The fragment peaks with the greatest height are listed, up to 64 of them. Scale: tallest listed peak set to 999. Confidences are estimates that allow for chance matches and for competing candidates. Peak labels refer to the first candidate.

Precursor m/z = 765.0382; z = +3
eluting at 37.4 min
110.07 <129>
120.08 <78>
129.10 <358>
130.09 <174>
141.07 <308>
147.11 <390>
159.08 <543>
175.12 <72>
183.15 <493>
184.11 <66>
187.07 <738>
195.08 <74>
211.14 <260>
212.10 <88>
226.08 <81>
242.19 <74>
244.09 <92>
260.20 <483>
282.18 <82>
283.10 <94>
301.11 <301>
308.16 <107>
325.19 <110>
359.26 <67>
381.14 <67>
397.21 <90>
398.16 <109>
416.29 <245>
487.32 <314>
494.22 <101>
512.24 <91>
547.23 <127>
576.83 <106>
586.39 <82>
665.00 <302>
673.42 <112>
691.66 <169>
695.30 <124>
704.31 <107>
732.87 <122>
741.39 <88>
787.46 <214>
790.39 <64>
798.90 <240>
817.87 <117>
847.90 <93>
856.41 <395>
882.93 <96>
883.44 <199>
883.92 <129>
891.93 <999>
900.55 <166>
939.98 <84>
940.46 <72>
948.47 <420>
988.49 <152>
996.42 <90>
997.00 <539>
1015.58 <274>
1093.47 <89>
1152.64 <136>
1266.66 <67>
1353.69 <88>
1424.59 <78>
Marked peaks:
y1 147.11
y2 260.20
y3 359.26
y4 416.29
y5 487.32
y6 586.39
y7 673.42
y8 787.46
y9 900.55
y10 1015.58
y11 1152.64
y11^2 576.83
y14^2 741.39
y15^2 798.90
y16^2 856.41
y17^2 891.93
y18^2 948.47
y19^2 997.00
y19^3 665.00
b2 187.07
b3 301.11
b4 398.16
y1-H2O 129.10
y1-NH3 130.09
y2-H2O 242.19
y14-NH3^2 732.87
y15-NH3^2 790.39
y16-NH3^2 847.90
y17-H2O^2 882.93
y19-NH3^2 988.49
b3-H2O 283.10
b4-NH3 381.14
b5-NH3 494.22
a2 159.08
int PL-CO 183.15
int NP-CO 184.11
int PL 211.14
int NP 212.10
int EN-H2O 226.08
int EN 244.09
int PLA 282.18
int NPL 325.19
int PLAD 397.21
int PLADD 512.24
Imm-H 110.07
y17-H2O^2+i 883.44
Proposed sequence: GENPLADDQSNHDINSVAGVLK (99%)
PTMs: none
Monoisotopic mass: 2292.0982 Da
Mass error: -2.4 ppm
Explained intensity: 84%
Taxon: Homo sapiens
Residues whose order the peaks leave open: G1-E2, Q9-N11

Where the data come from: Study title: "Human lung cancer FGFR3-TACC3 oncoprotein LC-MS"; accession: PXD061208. The biological source of the sample is Homo sapiens. Recorded for this sample: strain: A549; material: cell lysate immunoprecipitate; genotype: FGFR3 overexpression; extract: anti-FLAG immunoprecipitation. Protein digestion was performed with trypsin. Acquisition details: instrument Orbitrap Exploris 480, fragmentation HCD.